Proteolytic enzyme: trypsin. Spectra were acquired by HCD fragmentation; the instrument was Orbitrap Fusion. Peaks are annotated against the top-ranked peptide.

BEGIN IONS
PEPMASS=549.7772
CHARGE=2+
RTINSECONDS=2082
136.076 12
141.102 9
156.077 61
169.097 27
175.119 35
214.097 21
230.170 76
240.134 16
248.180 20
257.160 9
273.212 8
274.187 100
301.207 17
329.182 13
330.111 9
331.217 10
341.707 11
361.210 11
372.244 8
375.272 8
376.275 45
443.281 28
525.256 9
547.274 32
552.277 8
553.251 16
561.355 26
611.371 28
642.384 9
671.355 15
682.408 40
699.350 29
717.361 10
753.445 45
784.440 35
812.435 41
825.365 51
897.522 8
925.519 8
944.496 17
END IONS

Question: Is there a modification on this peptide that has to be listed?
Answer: Yes. Mods: a TMT 6/10/11-plex tag on the N-terminus.

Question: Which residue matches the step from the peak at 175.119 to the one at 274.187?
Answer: The difference is 99.068, which corresponds to valine (V), residue mass 99.068.

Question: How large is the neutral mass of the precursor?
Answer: The value is 1097.540 Da, the product of (m/z − 1.00728) and 2.

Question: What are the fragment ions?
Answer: y1 (175.119); y2 (274.187); y4 (552.277); b1 (361.210); b3 (547.274); b5 (825.365); y2-17 (257.160); imm(Y) (136.076); whole tag (230.170)

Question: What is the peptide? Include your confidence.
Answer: [TMT6plex]-MADYDVR (0.95)

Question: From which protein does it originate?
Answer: glutathione transferase (GstT3, E1JJS1), residues 222 to 228; the same sequence is also encoded elsewhere (other genes: 2).

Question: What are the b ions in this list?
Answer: b1, b3 and b5.

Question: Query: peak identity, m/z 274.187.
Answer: The peak at m/z 274.187 is assigned to y2, which represents the last 2 residues (VR), charge 1+.

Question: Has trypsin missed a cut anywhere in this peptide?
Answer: Count: 0.